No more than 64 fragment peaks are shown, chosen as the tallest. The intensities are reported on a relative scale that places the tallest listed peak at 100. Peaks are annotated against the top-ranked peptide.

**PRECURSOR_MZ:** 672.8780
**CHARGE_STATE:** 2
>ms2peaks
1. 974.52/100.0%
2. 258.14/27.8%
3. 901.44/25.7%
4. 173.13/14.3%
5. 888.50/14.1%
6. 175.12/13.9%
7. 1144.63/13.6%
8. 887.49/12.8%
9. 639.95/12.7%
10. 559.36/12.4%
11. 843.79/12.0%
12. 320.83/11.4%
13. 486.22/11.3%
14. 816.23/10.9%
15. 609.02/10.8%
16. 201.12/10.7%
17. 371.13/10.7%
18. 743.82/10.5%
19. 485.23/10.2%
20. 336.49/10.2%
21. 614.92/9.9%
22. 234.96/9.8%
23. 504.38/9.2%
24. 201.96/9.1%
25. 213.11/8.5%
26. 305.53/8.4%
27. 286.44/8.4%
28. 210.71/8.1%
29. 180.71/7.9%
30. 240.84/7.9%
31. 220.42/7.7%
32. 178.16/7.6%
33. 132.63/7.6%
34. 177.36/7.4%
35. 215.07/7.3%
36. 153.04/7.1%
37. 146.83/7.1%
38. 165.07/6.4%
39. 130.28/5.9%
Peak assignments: y1 +R = 175.12 | y5 = 559.36 | y8 +DNV = 887.49 | y9 +S = 974.52 | y11 +GL = 1144.63 | b2 +SL = 201.12 | b3 +G = 258.14 | a2 = 173.13 | y8 iso1 = 888.50
Peptide: SLGLSDNVSIALR
Confidence in the match: secure, 99%
Runners-up: n/a
Mods: none | Calculated mass: 1343.7409 Da | Backbone bonds with an ion: 6 of 12 | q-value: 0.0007 | Residues whose order the peaks leave open: S1-L2, D6-V8, S9-L12

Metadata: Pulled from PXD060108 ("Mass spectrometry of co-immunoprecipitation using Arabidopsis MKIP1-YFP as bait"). In terms of species, the sample is from Arabidopsis thaliana. The sample: strain: Col-0; extract: anti-YFP co-immunoprecipitate. Digestion: trypsin. Tandem mass spectra were obtained on Q Exactive. Charge deconvolution was applied to those fragments whose charge was readable.